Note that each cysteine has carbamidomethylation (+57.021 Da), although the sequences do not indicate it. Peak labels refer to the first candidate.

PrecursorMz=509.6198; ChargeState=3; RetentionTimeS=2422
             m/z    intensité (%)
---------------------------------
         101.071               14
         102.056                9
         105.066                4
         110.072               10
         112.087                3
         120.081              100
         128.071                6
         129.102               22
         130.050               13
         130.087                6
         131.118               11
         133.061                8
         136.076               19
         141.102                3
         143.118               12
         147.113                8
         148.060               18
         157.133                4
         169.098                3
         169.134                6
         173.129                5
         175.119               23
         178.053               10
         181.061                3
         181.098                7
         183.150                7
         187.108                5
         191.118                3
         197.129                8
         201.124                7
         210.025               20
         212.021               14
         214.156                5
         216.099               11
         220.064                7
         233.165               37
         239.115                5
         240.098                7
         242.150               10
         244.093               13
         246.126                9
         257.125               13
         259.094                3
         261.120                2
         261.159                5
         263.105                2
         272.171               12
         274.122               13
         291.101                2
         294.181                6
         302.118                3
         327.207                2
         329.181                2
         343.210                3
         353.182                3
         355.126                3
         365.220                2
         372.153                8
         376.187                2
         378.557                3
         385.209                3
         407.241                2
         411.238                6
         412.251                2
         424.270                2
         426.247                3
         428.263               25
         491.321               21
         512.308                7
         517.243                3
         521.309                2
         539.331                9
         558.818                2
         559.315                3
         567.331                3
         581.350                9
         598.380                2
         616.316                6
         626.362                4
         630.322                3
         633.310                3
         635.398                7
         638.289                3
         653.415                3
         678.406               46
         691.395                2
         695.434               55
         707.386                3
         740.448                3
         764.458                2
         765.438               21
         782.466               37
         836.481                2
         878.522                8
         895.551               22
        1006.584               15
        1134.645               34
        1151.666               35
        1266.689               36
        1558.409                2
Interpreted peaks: 101.07 [imm(Q)], 112.09 [imm(R-NH3)], 120.08 [imm(F)], 173.13 [int. LS-CO], 175.12 [y1], 201.12 [int. LS], 214.16 [int. QL-CO], 216.10 [int. DQ-CO], 233.17 [a2], 242.15 [int. QL], 244.09 [int. DQ], 257.13 [int. QQ], 261.16 [b2], 263.11 [int. FD], 272.17 [y2], 329.18 [int. QLS], 372.15 [int. DQQ], 376.19 [b3], 424.27 [int. PGLR], 512.31 [y9 2+], 567.33 [y10-H2O 2+], 581.35 [y5-NH3], 598.38 [y5], 678.41 [y6-NH3], 695.43 [y6], 707.39 [y12 2+], 764.46 [y7-H2O], 765.44 [y7-NH3], 782.47 [y7], 878.52 [y8-NH3], 895.55 [y8], 1006.58 [y9-NH3], 1134.65 [y10-NH3], 1151.67 [y10], 1266.69 [y11]
Proposed peptide: LFDQQLSPGLRPR
Conf.: high, 99%
Other contenders: n/a
Modified residues: none | Molecular formula: C68H111N21O19 | Theoretical neutral mass: 1525.8365 Da | Explained intensity: 59% | Cleavages seen: 10 of 12 | Taxon: Mus musculus | Observed mass: 1525.838 Da | Order taken from the database: G9-R11

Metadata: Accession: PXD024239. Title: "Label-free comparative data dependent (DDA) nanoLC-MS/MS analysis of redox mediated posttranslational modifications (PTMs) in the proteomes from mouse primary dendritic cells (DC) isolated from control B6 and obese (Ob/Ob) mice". Source species: Mus musculus. The protease used was trypsin. Spectra from Q Exactive HF.